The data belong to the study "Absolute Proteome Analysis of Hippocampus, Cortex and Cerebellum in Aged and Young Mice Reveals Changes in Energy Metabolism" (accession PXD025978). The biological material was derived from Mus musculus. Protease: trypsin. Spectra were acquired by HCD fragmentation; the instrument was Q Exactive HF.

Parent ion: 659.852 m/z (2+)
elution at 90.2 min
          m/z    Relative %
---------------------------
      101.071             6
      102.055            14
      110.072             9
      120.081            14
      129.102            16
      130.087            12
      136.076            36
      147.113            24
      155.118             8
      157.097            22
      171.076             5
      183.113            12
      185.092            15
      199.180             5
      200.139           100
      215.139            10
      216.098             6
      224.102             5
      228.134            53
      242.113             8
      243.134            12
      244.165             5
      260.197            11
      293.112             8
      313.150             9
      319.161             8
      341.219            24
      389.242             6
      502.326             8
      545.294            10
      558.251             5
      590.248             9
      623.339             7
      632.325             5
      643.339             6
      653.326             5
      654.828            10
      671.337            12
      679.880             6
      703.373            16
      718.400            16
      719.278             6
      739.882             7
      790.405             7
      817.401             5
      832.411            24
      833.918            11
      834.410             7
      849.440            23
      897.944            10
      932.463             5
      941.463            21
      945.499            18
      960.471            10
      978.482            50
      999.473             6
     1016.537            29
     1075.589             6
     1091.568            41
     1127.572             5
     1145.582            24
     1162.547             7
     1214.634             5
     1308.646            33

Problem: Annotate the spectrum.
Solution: 147.113 = y1; 260.197 = y2; 389.242 = y3; 502.326 = y4; 718.400 = y6; 849.440 = y7; 978.482 = y8; 1091.568 = y9; 228.134 = b2; 341.219 = b3; 129.102 = y1-H2O; 130.087 = y1-NH3; 832.411 = y7-NH3; 960.471 = y8-H2O; 200.139 = a2; 215.139 = internal-IE-CO; 243.134 = internal-IE; 102.055 = immonium E

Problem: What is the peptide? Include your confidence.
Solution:
* NLIEMSELEIK - confident

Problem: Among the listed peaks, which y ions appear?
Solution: y1, y2, y3, y4, y6, y7, y8 and y9.

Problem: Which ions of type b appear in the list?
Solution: b2 and b3.

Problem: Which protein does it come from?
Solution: Sorting nexin-5 (Snx5, Q9D8U8), residues 375 to 385.